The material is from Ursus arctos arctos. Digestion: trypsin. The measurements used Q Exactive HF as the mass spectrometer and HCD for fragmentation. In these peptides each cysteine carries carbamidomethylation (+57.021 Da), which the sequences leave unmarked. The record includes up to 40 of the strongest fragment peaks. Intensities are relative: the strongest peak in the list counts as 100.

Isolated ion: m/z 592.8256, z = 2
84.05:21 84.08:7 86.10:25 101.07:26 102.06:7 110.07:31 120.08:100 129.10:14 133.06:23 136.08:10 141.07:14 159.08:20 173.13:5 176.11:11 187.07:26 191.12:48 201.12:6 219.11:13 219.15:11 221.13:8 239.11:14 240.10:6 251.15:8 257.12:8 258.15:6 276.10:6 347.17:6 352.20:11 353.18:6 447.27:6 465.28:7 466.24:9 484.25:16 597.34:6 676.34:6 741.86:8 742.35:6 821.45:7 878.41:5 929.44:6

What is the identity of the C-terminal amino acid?
N, that is, asparagine.

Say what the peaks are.
imm. Q-NH3 at 84.05 | imm. L/I at 86.10 | imm. Q at 101.07 | imm. H at 110.07 | imm. F at 120.08 | y1 at 133.06 | a2 at 191.12 | b2 at 219.11 | int(HT) at 239.11 | int(LH) at 251.15 | int(QQ) at 257.12 | b3 at 347.17 | int(LHT) at 352.20 | int(LLHT) at 465.28 | y4-H2O at 466.24 | y4 at 484.25 | y5 at 597.34 | y7-NH3 at 821.45

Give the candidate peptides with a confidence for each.
AFQQLLHTLN
Confidence: 99%
Runners-up: none in contention